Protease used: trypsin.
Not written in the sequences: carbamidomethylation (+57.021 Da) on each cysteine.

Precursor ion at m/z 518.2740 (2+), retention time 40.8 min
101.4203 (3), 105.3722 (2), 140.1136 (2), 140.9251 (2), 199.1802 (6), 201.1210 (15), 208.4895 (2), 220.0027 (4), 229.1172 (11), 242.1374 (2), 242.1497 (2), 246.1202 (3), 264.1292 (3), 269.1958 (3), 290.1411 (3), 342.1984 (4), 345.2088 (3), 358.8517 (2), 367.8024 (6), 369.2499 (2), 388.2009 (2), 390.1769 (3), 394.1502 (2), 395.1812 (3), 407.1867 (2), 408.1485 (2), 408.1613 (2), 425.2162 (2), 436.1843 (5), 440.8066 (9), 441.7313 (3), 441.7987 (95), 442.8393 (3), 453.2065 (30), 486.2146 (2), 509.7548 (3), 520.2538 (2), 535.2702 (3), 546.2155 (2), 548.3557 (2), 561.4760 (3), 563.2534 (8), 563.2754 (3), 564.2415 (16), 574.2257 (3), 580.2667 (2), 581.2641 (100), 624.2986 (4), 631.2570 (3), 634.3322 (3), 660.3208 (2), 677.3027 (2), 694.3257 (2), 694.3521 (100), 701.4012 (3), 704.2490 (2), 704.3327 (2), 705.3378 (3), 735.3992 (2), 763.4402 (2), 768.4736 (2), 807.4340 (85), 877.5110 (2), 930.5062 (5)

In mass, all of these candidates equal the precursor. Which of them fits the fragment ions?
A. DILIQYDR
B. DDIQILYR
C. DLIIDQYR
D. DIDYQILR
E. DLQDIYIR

Answer: A

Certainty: 99%
Peak labels:
* 201.12 = a2
* 229.12 = b2
* 242.15 = internal-IQ
* 290.14 = y2
* 342.20 = b3
* 436.18 = y3-17
* 453.21 = y3
* 509.75 = parent-17^2
* 563.25 = y4-18
* 564.24 = y4-17
* 581.26 = y4
* 694.35 = y5
* 807.43 = y6